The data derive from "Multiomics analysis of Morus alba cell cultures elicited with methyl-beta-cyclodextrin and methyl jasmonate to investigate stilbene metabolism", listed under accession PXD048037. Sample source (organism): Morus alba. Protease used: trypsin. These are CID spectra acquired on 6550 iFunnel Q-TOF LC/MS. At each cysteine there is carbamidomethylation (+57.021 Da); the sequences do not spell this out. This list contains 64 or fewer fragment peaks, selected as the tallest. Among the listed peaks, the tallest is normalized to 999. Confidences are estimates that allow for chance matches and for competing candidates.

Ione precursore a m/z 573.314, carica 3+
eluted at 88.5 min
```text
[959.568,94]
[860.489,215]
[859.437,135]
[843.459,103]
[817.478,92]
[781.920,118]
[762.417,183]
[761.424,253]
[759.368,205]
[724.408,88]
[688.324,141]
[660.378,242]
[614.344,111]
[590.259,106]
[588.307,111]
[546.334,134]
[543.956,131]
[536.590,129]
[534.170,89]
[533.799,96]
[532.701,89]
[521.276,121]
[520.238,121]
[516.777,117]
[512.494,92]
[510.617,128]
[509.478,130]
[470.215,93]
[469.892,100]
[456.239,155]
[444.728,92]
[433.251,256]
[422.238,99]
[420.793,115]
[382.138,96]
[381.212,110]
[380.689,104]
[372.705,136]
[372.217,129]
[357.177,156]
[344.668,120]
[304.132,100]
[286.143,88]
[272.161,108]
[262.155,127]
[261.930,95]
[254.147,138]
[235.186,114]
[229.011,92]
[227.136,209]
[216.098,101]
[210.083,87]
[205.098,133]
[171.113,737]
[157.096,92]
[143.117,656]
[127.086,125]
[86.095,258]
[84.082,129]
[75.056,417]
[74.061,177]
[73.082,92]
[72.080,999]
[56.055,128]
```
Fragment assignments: 72.08 is V immonium, 74.06 is T immonium, 86.10 is L/I immonium, 143.12 is a2, 171.11 is b2, 216.10 is TN internal, 254.15 is b3-18, 262.16 is y2, 272.16 is b3, 304.13 is TMA internal, 357.18 is AVDA internal, 372.22 is y6-18(2+), 372.71 is y6-17(2+), 381.21 is y6(2+), 422.24 is y7-17(2+), 433.25 is y3, 546.33 is y4, 614.34 is y11-17(2+), 660.38 is y5, 688.32 is b7, 759.37 is b8, 761.42 is y6, 843.46 is y7-17, 860.49 is y7, 959.57 is y8
Sequence: GITMAVDAVVTNLK(carb)SR (90%)
Mods: carbamylation on K14
Chemical formula: C72H128N22O24S
Explained intensity: 55%
Cleavages seen: 10 of 15
Neutral mass: 1716.920 Da